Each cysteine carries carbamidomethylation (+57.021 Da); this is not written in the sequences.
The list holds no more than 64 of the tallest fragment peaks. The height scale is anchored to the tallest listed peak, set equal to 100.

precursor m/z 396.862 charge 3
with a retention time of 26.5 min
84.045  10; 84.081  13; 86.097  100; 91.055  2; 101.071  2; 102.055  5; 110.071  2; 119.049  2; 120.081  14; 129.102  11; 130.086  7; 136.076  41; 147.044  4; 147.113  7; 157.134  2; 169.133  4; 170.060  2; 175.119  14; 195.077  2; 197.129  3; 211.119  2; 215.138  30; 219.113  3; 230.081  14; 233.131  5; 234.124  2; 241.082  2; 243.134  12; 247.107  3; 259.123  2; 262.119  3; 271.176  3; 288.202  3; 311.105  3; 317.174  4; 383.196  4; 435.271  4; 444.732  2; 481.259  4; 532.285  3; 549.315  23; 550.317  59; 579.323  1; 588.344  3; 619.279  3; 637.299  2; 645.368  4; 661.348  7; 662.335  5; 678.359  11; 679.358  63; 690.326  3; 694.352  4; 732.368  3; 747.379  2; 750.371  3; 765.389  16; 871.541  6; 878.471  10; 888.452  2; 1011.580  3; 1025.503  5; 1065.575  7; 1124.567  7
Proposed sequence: YM(ox)IADRFEK
Match confidence: 0.99
Other candidates: none found
Mods: oxidation on M2; Molecular formula: C53H81N13O16S; Monoisotopic mass: 1187.5645 Da; Matched intensity: 42%; Taxon: Sordaria macrospora; Precursor neutral mass: 1187.564 Da; Stretches of unproven order: R6-E8
Interpreted peaks: 86.097 imm L/I, 136.076 imm Y, 765.389 y6, 120.081 imm F, 84.081 imm K-NH3, 129.102 y1-H2O, 878.471 y7, 84.045 imm E-H2O, 147.113 y1, 130.086 y1-NH3, 1025.503 y8, 102.055 imm E, 383.196 y6 2+, 694.352 y5, 247.107 b2-CH4SO, 311.105 b2, 747.379 y6-H2O, 579.323 y4

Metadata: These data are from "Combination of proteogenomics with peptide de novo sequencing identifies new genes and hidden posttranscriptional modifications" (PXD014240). Sample origin: Sordaria macrospora. Sample details: strain: R19027 (wild type); genotype: wild type; genome: PRJNA391581; material: mycelium; time: 7 days; medium: BMM liquid medium; method: trypsin digestion, pH 8. For digestion, trypsin was used.